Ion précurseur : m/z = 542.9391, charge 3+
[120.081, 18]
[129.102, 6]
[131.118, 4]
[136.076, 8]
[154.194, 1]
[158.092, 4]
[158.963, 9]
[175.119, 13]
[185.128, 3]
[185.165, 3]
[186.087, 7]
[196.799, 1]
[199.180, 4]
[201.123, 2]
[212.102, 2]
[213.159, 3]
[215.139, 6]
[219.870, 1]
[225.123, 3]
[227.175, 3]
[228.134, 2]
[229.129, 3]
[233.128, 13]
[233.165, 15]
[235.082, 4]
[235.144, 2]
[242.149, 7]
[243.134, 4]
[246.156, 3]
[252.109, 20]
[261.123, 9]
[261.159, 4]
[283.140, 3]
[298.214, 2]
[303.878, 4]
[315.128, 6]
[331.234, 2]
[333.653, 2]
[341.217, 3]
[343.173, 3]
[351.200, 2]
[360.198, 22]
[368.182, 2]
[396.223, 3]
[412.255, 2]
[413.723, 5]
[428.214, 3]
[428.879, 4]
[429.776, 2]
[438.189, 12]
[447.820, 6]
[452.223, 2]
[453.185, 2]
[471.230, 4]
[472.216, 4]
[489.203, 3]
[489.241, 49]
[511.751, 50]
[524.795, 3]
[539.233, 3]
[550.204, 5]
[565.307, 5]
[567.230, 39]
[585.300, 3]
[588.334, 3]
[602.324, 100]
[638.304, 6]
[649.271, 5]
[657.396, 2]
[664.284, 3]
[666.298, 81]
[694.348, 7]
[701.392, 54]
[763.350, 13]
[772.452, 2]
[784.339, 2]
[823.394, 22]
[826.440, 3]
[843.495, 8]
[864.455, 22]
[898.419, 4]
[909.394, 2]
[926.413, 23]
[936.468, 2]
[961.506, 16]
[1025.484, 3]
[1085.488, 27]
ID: NHWEVPYVLENAR [99%]
PTMs: none
Error: +0.3 ppm
Matched intensity: 69%
Protein match: 7,8-dihydro-6-hydroxymethylpterin dimethyltransferase (NCAV_1734, A0A2K5ATD6)
Precursor neutral mass: 1625.795 Da
Order not shown by the fragments: N1-H2
Explained peaks: 136.076 (imm. Y) | 158.092 (y1-NH3) | 175.119 (y1) | 185.165 (internal-VL-CO) | 186.087 (internal-NA) | 213.159 (internal-VL) | 215.139 (internal-LE-CO) | 225.123 (internal-LE-H2O) | 229.129 (y2-NH3) | 233.128 (internal-PY-CO) | 235.082 (b2-NH3) | 243.134 (internal-LE) | 246.156 (y2) | 252.109 (b2) | 261.123 (internal-PY) | 315.128 (internal-ENA) | 333.653 (b5²⁺) | 343.173 (y3-NH3) | 351.200 (y6²⁺) | 360.198 (y3) | 428.214 (internal-LENA) | 438.189 (b3) | 453.185 (internal-HWE) | 471.230 (y4-H2O) | 472.216 (y4-NH3) | 489.241 (y4) | 539.233 (a4) | 550.204 (b4-NH3) | 567.230 (b4) | 585.300 (y5-NH3) | 602.324 (y5) | 638.304 (a5) | 649.271 (b5-NH3) | 666.298 (b5) | 701.392 (y6) | 763.350 (b6) | 864.455 (y7) | 898.419 (a7) | 909.394 (b7-NH3) | 926.413 (b7) | 961.506 (y8) | 1025.484 (b8)

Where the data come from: The sample comes from Candidatus Nitrosocaldus cavascurensis. Conditions of this sample: material: cell membrane fraction; medium: freshwater medium with 1 mM ammonium chloride and 1 mM pyruvate; setting: bioreactor batch culture at 68 °C, pH 7.0; extract: n-dodecyl-beta-D-maltoside solubilized membrane proteins, blue-native PAGE gel bands. Protease used: trypsin. Measurements were performed with Q Exactive HF as the instrument. Where isotope peaks gave a fragment's charge, it was converted to its singly charged m/z.